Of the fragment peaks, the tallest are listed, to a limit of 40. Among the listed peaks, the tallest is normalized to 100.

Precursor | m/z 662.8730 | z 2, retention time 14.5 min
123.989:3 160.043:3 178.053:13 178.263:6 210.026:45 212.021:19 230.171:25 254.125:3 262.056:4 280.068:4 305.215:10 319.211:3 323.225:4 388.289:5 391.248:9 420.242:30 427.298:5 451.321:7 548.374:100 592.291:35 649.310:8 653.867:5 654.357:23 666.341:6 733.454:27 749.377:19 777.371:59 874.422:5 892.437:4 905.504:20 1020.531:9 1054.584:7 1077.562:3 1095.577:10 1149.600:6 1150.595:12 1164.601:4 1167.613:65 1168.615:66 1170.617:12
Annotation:
* 451.32 = y1
* 548.37 = y2
* 733.45 = y4
* 905.50 = y6
* 420.24 = b1
* 592.29 = b3
* 649.31 = b4
* 777.37 = b5
* 874.42 = b6
* 749.38 = a5
* 653.87 = precursor-H2O++
* 654.36 = precursor-NH3++
* 305.22 = intact tag
Proposed peptide: [TMTpro]-N[Deamidated]GDGQPK[TMTpro] - 0.98
Modifications: a TMTpro tag on the N-terminus, deamidation on N1 and a TMTpro tag on K7
Molecular formula: C44[13C]14H95N11[15N]4O19
Mass error: +2.6 ppm
Matched intensity: 49%
Bonds covered: 5 of 6
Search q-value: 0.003
Residues whose order the peaks leave open: G2-D3

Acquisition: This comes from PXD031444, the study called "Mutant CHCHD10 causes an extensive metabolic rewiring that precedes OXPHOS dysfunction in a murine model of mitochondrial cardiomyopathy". The origin of the sample is Mus musculus. Experimental condition: material: heart. For digestion, trypsin was used. MS2 spectra: HCD, acquired on Orbitrap Fusion Lumos.